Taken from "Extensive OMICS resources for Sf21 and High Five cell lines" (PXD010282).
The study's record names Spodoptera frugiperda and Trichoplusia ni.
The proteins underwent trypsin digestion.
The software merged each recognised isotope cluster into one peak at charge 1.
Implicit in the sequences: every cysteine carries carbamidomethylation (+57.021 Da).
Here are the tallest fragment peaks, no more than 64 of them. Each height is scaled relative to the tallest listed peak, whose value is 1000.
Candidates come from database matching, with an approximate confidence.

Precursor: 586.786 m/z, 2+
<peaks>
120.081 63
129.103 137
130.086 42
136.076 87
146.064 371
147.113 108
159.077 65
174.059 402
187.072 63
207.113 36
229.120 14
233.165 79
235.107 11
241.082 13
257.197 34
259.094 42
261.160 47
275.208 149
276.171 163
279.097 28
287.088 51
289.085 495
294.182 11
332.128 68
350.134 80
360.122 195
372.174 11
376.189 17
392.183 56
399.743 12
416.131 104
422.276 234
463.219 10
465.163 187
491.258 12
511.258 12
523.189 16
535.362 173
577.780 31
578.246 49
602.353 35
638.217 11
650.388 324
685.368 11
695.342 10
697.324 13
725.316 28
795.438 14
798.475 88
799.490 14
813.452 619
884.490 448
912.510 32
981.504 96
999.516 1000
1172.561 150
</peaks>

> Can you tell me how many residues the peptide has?
A total of 9 residues.

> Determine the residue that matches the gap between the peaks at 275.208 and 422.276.
The step is 147.068; phenylalanine (F) has residue mass 147.068 and matches it.

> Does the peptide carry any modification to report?
Yes, the peptide bears acetylation on the N-terminus.

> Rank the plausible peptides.
(ac)-MDAYDIFKK
How sure: 0.99
Alternatives: none

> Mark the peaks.
120.081 immonium F | 129.103 y1-H2O | 130.086 y1-NH3 | 136.076 immonium Y | 146.064 a1 | 147.113 y1 | 159.077 int DA-CO | 174.059 b1 | 187.072 int DA | 207.113 int AY-CO | 229.120 int DI | 233.165 int IF-CO | 235.107 int AY | 257.197 y2-H2O | 261.160 int IF | 275.208 y2 | 276.171 int FK | 279.097 int YD | 289.085 b2 | 332.128 a3 | 350.134 int DAY | 360.122 b3 | 376.189 int DIF | 392.183 int YDI | 422.276 y3 | 463.219 int AYDI | 465.163 int DAYD | 491.258 y8-H2O²⁺ | 523.189 b4 | 535.362 y4 | 577.780 precursor-H2O²⁺ | 638.217 b5 | 650.388 y5 | 795.438 y6-H2O | 813.452 y6 | 884.490 y7 | 981.504 y8-H2O | 999.516 y8 | 1172.561 precursor